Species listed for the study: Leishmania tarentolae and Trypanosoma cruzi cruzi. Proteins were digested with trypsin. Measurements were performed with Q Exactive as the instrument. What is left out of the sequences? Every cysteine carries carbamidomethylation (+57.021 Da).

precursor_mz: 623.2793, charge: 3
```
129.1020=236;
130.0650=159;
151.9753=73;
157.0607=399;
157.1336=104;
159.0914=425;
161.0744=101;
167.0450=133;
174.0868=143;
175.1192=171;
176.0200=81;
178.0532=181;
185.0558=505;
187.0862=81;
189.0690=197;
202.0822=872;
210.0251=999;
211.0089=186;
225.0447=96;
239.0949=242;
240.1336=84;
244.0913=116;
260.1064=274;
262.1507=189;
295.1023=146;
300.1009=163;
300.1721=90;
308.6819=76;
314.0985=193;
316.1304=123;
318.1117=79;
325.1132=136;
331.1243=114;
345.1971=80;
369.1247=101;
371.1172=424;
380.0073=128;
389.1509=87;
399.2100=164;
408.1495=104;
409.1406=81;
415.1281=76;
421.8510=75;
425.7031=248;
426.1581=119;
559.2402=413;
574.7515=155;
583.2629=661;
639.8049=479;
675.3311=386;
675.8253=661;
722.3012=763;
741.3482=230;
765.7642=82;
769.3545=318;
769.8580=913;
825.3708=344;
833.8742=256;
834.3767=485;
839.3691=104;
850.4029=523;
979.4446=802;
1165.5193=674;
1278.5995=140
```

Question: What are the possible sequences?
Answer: SNEGMALWEKYCHSR, probability 99%

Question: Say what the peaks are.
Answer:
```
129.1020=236 unknown;
130.0650=159 unknown;
151.9753=73 unknown;
157.0607=399 unknown;
157.1336=104 unknown;
159.0914=425 W immonium;
161.0744=101 int GM-CO;
167.0450=133 unknown;
174.0868=143 a2;
175.1192=171 y1;
176.0200=81 unknown;
178.0532=181 unknown;
185.0558=505 b2-NH3;
187.0862=81 unknown;
189.0690=197 int GM;
202.0822=872 b2;
210.0251=999 unknown;
211.0089=186 unknown;
225.0447=96 unknown;
239.0949=242 unknown;
240.1336=84 unknown;
244.0913=116 int NE;
260.1064=274 int GMA;
262.1507=189 y2;
295.1023=146 unknown;
300.1009=163 int EGM-H2O;
300.1721=90 int LW;
308.6819=76 unknown;
314.0985=193 b3-NH3;
316.1304=123 int WE;
318.1117=79 int EGM;
325.1132=136 unknown;
331.1243=114 b3;
345.1971=80 unknown;
369.1247=101 unknown;
371.1172=424 b4-NH3;
380.0073=128 unknown;
389.1509=87 int EGMA;
399.2100=164 y3;
408.1495=104 unknown;
409.1406=81 unknown;
415.1281=76 unknown;
421.8510=75 unknown;
425.7031=248 y6++;
426.1581=119 unknown;
559.2402=413 y4;
574.7515=155 y8-NH3++;
583.2629=661 y8++;
639.8049=479 y9++;
675.3311=386 unknown;
675.8253=661 unknown;
722.3012=763 y5;
741.3482=230 unknown;
765.7642=82 unknown;
769.3545=318 y12++;
769.8580=913 unknown;
825.3708=344 y13-NH3++;
833.8742=256 y13++;
834.3767=485 y13++ iso1;
839.3691=104 unknown;
850.4029=523 y6;
979.4446=802 y7;
1165.5193=674 y8;
1278.5995=140 y9
```

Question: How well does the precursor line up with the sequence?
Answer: Referenced to the computed m/z of 623.2787, the error is +1.0 ppm.

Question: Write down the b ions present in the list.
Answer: b2 and b3.